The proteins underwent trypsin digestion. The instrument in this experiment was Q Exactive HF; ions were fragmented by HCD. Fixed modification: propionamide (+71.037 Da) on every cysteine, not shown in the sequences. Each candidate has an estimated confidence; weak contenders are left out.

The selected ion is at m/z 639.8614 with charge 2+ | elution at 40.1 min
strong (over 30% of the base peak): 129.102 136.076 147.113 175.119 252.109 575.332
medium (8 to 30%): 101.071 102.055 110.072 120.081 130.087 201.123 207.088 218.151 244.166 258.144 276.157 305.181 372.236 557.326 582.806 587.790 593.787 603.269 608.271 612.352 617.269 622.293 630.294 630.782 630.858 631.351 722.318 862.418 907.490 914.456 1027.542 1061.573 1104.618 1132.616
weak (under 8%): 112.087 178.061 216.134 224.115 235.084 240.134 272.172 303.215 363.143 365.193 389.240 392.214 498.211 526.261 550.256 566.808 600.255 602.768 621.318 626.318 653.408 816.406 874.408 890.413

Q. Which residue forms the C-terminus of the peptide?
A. K (lysine).

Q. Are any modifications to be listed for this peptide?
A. No, nothing to report.

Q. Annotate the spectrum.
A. 147.113: y(1), 218.151: y(2), 305.181: y(3), 392.214: y(4), 626.318: y(6), 907.490: y(9), 216.134: b(2), 372.236: b(3), 653.408: b(6), 1061.573: b(10), 1132.616: b(11), 566.808: b(11)^2, 129.102: y(1)-H2O, 130.087: y(1)-NH3, 201.123: y(2)-NH3, 1104.618: a(11), 630.858: precursor-H2O^2, 631.351: precursor-NH3^2, 112.087: R-NH3 immonium, 120.081: F immonium

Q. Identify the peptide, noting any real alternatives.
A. SKRPALFSSSAK (0.99)

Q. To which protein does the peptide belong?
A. General transcription factor 3C polypeptide 5 (GTF3C5, Q9Y5Q8), residues 461 to 472.

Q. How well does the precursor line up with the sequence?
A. Theoretical m/z 639.8619; mass error -0.7 ppm.